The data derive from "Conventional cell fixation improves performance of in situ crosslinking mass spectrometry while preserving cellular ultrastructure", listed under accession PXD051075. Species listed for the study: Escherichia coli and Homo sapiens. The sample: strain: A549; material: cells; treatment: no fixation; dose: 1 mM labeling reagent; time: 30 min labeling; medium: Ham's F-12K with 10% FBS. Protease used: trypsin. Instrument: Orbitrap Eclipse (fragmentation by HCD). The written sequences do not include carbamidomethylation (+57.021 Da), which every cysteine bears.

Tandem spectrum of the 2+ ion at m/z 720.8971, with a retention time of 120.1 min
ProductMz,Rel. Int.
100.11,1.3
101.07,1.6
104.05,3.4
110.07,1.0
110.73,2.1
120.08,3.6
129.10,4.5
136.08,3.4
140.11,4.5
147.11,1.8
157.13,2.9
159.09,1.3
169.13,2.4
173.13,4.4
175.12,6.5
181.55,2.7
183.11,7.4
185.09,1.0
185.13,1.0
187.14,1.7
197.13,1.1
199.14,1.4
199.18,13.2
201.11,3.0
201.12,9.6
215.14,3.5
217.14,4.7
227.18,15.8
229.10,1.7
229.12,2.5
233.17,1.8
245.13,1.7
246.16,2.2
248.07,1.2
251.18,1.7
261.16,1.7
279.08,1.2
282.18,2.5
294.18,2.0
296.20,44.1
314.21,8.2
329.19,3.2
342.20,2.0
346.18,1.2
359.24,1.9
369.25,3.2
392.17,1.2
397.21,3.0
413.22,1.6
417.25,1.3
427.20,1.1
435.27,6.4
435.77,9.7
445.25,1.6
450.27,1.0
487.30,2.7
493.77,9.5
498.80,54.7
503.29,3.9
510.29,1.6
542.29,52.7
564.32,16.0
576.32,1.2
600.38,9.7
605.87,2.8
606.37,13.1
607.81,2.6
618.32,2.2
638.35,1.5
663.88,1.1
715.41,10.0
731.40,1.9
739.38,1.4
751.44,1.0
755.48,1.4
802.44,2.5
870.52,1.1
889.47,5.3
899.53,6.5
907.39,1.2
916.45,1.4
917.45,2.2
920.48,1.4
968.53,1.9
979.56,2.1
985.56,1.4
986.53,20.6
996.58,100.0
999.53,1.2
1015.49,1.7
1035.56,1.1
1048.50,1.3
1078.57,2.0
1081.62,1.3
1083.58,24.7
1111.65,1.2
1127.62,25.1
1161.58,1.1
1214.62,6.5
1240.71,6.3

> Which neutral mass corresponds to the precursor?
M = (m/z − 1.00728) × 2 = 1439.780 Da.

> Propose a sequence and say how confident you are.
IIMPPSALDQLSR (99%)

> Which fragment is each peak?
y1: 175.12
y4: 503.29
y5: 618.32
y6: 731.40
y7: 802.44
y8: 889.47
y9: 986.53
y9++: 493.77
y10: 1083.58
y10++: 542.29
y11: 1214.62
y11++: 607.81
b2: 227.18
a2: 199.18
immonium Q: 101.07
immonium M: 104.05

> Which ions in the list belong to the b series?
b2.

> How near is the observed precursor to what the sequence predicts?
theoretical_mz=720.8976; error=-0.7 ppm.

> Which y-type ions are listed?
y1, y4, y5, y6, y7, y8, y9, y10 and y11.

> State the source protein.
Ubiquitin recognition factor in ER-associated degradation protein 1 (UFD1, Q92890, Homo sapiens), residues 46 to 58.